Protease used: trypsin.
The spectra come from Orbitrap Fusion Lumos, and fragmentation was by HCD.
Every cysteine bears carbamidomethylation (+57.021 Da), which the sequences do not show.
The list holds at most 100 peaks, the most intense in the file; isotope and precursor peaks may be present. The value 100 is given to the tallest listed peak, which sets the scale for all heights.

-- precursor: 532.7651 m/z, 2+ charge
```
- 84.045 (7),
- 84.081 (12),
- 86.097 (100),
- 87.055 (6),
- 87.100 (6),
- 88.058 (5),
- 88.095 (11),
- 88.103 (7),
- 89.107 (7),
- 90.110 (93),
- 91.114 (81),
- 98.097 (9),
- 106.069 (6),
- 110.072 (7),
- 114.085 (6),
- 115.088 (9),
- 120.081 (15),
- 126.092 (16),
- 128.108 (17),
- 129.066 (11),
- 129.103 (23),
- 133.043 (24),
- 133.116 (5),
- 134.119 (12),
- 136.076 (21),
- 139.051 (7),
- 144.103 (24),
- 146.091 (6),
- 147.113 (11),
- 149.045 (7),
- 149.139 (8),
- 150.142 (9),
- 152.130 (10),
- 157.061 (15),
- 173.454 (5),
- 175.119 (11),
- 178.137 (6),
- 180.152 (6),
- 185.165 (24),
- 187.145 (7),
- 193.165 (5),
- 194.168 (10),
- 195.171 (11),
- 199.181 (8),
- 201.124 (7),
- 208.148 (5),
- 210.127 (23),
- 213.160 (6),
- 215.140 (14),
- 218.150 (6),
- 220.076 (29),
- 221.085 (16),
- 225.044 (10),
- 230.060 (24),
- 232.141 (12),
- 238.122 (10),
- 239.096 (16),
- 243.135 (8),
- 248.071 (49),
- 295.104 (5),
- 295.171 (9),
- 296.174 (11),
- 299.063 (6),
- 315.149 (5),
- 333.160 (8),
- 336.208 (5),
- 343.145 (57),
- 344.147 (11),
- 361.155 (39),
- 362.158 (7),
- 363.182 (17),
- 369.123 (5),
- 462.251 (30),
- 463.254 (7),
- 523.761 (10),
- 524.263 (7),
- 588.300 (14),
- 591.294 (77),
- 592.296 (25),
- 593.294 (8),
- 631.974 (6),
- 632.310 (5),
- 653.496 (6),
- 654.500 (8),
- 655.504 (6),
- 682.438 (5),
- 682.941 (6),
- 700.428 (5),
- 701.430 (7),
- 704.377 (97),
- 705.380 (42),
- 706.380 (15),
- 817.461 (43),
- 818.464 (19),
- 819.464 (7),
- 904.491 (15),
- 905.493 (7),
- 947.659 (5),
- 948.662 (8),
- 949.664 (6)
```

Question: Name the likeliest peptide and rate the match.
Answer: CSIIEVMGR (firm)

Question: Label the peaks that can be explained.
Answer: 84.045 -> imm(E-H2O); 86.097 -> imm(L/I); 87.100 -> imm(L/I)+i; 133.043 -> a1; 175.119 -> y1; 201.124 -> internal-SI; 215.140 -> internal-IE-CO; 220.076 -> a2; 230.060 -> b2-H2O; 232.141 -> y2; 243.135 -> internal-IE; 248.071 -> b2; 333.160 -> a3; 343.145 -> b3-H2O; 344.147 -> b3-H2O+i; 361.155 -> b3; 362.158 -> b3+i; 363.182 -> y3; 462.251 -> y4; 463.254 -> y4+i; 523.761 -> precursor-H2O²⁺; 524.263 -> precursor-H2O²⁺+i; 591.294 -> y5; 592.296 -> y5+i; 593.294 -> y5+2i; 704.377 -> y6; 705.380 -> y6+i; 706.380 -> y6+2i; 817.461 -> y7; 818.464 -> y7+i; 819.464 -> y7+2i; 904.491 -> y8; 905.493 -> y8+i

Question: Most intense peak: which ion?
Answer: The ion imm(L/I) accounts for m/z 86.097: the immonium ion of leucine or isoleucine.